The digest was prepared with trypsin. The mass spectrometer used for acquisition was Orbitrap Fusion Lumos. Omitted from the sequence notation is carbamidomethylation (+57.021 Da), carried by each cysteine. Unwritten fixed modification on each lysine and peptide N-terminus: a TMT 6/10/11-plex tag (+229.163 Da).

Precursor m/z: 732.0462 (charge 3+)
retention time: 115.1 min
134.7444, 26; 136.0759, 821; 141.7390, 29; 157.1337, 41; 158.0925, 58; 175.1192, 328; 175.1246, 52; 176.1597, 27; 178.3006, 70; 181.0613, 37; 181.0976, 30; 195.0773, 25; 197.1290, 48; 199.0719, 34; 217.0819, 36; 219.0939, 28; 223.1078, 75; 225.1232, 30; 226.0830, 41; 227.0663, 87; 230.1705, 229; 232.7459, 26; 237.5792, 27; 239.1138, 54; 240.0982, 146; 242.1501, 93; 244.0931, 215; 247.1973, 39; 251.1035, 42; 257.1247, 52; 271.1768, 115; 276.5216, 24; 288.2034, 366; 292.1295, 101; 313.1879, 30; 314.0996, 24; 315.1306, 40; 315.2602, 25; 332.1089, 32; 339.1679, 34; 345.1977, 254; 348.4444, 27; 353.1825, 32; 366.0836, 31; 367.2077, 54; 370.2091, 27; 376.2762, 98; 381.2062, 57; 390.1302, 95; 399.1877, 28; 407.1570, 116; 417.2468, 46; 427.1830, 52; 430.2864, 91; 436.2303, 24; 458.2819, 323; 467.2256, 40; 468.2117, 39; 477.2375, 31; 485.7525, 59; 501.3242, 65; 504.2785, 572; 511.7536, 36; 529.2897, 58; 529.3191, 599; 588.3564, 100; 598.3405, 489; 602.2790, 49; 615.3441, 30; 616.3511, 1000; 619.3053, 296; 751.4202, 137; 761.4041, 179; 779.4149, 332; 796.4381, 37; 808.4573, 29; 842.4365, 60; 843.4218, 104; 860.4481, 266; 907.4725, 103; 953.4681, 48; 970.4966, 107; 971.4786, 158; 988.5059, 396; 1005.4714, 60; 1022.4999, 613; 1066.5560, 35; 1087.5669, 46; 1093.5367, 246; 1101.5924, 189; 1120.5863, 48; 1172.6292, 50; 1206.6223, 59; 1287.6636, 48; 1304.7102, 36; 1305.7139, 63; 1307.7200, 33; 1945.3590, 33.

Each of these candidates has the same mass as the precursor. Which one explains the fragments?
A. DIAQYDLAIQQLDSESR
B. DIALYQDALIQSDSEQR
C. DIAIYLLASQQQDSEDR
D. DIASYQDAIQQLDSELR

Choose D, DIASYQDAIQQLDSELR.

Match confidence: near certain
Peak labels: y1 at 175.1192; y2 at 288.2034; y3 at 417.2468; y4 at 504.2785; y5 at 619.3053; y7 at 860.4481; y8 at 988.5059; y9 at 1101.5924; y10 at 1172.6292; y11 at 1287.6636; b1 at 345.1977; b2 at 458.2819; b3 at 529.3191; b4 at 616.3511; b5 at 779.4149; b6 at 907.4725; b7 at 1022.4999; b8 at 1093.5367; b9 at 1206.6223; y1-NH3 at 158.0925; y2-NH3 at 271.1768; y5-NH3 at 602.2790; y7-H2O at 842.4365; y7-NH3 at 843.4218; y8-H2O at 970.4966; y8-NH3 at 971.4786; y8-H2O++ at 485.7525; b4-H2O at 598.3405; b5-H2O at 761.4041; b7-NH3 at 1005.4714; a2 at 430.2864; a3 at 501.3242; a4 at 588.3564; a5 at 751.4202; int. SE-H2O at 199.0719; int. SE at 217.0819; int. SY-CO at 223.1078; int. IQ at 242.1501; int. QD at 244.0931; int. SY at 251.1035; int. QQ at 257.1247; int. YQ at 292.1295; int. AIQ at 313.1879; int. DSE-H2O at 314.0996; int. QDA at 315.1306; int. DSE at 332.1089; int. IQQ at 370.2091; int. YQD at 407.1570; imm. Y at 136.0759; cleaved tag at 230.1705